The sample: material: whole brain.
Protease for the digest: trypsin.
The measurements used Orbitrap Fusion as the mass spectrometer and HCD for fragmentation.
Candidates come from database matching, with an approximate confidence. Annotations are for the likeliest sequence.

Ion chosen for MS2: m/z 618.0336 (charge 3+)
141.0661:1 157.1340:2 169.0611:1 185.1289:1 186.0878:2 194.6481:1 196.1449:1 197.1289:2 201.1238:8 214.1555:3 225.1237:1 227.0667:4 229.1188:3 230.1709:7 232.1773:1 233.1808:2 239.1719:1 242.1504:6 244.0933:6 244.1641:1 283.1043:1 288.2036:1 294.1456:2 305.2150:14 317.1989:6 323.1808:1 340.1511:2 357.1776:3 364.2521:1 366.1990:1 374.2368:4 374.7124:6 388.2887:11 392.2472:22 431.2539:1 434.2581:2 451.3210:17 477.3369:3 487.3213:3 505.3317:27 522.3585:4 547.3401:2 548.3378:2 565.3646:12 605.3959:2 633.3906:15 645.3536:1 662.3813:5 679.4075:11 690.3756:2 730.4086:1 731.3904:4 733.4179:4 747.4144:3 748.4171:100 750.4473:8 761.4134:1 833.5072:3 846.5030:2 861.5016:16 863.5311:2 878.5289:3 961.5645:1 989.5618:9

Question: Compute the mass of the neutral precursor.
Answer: It comes to 1851.079 Da, via (m/z − 1.00728) × 3.

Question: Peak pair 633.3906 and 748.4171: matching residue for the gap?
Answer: A gap of 115.0265 fits aspartate (D), residue mass 115.0269.

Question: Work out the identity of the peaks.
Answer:
451.3210 → y1 +K(tmtpro)
565.3646 → y2 +N
679.4075 → y3 +N
750.4473 → y4 +A
863.5311 → y5 +L
392.2472 → b1 +(tmtpro)-S
505.3317 → b2 +L
633.3906 → b3 +Q
748.4171 → b4 +D
861.5016 → b5 +L
989.5618 → b6 +Q
548.3378 → y2-NH3
662.3813 → y3-NH3
733.4179 → y4-NH3
846.5030 → y5-NH3
487.3213 → b2-H2O
730.4086 → b4-H2O
731.3904 → b4-NH3
364.2521 → a1
477.3369 → a2
605.3959 → a3
833.5072 → a5
961.5645 → a6
157.1340 → int(LA-CO)
185.1289 → int(LA)
186.0878 → int(AN)
201.1238 → int(DL-CO)
214.1555 → int(LQ-CO)
229.1188 → int(DL)
242.1504 → int(LQ)
244.0933 → int(QD)
357.1776 → int(LQD)
305.2150 → intact tag

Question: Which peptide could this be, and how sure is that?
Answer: (tmtpro)-SLQDLQLANNK(tmtpro)
Confidence in the match: 99%

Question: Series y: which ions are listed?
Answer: y1, y2, y3, y4 and y5.

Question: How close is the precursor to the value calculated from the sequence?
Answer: We calculate m/z 618.0310, so the error is +4.2 ppm.

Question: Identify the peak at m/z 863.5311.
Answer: Assignment for m/z 863.5311: y5, i.e. the last 5 residues (LANNK), charge 1+.